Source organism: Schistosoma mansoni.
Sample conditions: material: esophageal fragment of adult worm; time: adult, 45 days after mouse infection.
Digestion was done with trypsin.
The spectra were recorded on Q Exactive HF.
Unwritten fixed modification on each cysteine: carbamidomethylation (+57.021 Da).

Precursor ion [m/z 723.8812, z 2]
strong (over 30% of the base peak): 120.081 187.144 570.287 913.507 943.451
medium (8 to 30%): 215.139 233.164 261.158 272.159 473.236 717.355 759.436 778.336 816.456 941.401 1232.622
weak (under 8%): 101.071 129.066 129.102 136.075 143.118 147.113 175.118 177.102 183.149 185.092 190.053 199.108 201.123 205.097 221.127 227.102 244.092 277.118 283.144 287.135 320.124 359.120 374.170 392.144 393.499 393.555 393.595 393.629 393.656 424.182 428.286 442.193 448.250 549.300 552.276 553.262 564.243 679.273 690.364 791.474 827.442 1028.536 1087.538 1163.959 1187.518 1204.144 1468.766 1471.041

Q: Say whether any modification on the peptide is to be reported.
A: No, none.

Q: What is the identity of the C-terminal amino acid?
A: Arginine (R).

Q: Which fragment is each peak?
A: 120.081 = imm(F); 175.118 = y1; 177.102 = int(GF-CO); 187.144 = a2; 205.097 = int(GF); 215.139 = b2; 272.159 = b3; 320.124 = int(GFD); 448.250 = y4; 549.300 = y5; 759.436 = y7; 816.456 = y8; 913.507 = y9; 1028.536 = y10; 1232.622 = y12

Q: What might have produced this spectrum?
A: TLGFDPGPITATTR
Estimated probability: 99%
Likely interfering peptide: LFEDPEFPPNDK, 2+, precursor 724.34. Ions: 147.113 = y1; 261.158 = b2; 473.236 = y4; 570.287 = y5; 717.355 = y6; 943.451 = y8; 1187.518 = y10